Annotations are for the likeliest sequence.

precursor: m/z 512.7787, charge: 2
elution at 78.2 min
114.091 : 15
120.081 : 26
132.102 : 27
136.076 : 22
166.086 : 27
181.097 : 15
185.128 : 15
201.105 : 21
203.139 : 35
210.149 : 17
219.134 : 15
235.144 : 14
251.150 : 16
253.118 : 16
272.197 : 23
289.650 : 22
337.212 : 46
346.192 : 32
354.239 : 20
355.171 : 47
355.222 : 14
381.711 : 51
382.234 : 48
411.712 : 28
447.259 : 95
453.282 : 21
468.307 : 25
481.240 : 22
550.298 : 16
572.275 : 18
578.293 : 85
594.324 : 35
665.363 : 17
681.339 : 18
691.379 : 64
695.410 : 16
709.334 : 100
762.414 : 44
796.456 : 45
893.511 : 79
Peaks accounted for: y_1-H2O 114.09 | y_1 132.10 | y_2-H2O 185.13 | a_2 201.11 | y_2 203.14 | internal-LH 251.15 | b_6++ 355.17 | b_7++ 411.71 | y_8++ 447.26 | y_4 453.28 | internal-TELH 481.24 | b_5 572.28 | internal-PTELH 578.29 | a_6 681.34 | internal-PTELHI 691.38 | y_6 695.41 | b_6 709.33 | y_7 796.46 | y_8 893.51
Leading candidate: MPTELHIAL
Assignment confidence: confident
Elemental formula: C46H77N11O13S | Precursor error: +0.5 ppm | Share of listed intensity explained: 58% | Backbone bonds with an ion: 7 of 8 | Taxon: Homo sapiens | Precursor neutral mass: 1023.543 Da

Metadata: Origin (species): Homo sapiens. HLA-I immunoprecipitation from isolated hepatocytes; peptides eluted with 0.15% TFA, 10 kDa filtered, C18/HLB desalted; nanoLC (50 cm C18, 2 h gradient) on Orbitrap Fusion Lumos, positive mode, DDA with HCD fragmentation. Sample details: extract: HLA-I bound peptides (immunoprecipitation). Protease: none. MS2 spectra: HCD, acquired on Orbitrap Fusion Lumos.